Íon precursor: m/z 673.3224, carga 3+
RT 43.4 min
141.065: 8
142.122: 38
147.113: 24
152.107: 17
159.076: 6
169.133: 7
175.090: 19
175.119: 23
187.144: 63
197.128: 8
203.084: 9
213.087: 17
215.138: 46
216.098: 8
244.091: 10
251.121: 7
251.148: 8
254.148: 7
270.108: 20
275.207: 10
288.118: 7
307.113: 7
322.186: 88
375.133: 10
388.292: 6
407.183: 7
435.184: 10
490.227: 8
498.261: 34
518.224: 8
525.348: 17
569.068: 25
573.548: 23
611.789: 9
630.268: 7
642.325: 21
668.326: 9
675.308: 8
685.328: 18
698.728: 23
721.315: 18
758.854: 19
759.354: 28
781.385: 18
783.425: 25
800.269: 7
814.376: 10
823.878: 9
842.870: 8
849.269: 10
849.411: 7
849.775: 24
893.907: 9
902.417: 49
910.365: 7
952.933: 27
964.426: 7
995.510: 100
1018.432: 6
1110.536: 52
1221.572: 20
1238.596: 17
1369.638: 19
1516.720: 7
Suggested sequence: LTGTEFMQDPDEEHLKK
Estimated probability: 0.99
Monoisotopic mass: 2016.9463 Da; Mass error: -0.4 ppm; Share of listed intensity explained: 61%; Protein: PDZ and LIM domain protein 7 (PDLIM7, Q9NR12); Residues: 173-189; Species: Homo sapiens; Observed mass: 2016.945 Da; Order not fixed by the main ion series: G3-E5, P10-D11
Assigned peaks:
ion	m/z
y8	995.510
a2	187.144
y9	1110.536
y15^2	902.417
b2	215.138
y8^2	498.261
y12^2 M+1	759.354
y16^2	952.933
y6	783.425
y1	147.113
y10-NH3	1221.572
internal-GTE-H2O	270.108
y12^2	758.854
y11	1369.638
y11^2	685.328
internal-PDEEHL	721.315
y10	1238.596
internal-DP	213.087
y4	525.348
y2	275.207
internal-MQD	375.133
y13-H2O^2	814.376
internal-GTEF	435.184
internal-QD	244.091
y15-NH3^2	893.907
b2-H2O	197.128
internal-HL	251.148
internal-QD-CO	216.098
internal-TG-H2O	141.065
internal-GTE	288.118
y12	1516.720
b3-H2O	254.148
internal-TG	159.076
y3	388.292

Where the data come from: Sample: Homo sapiens. The sample: strain: K562; treatment: none (nuclear proteome); extract: nuclear extract, FASP digest; method: label-free, SAX fractionation; fraction: SAX pH 4. Note that fragmentation was by HCD.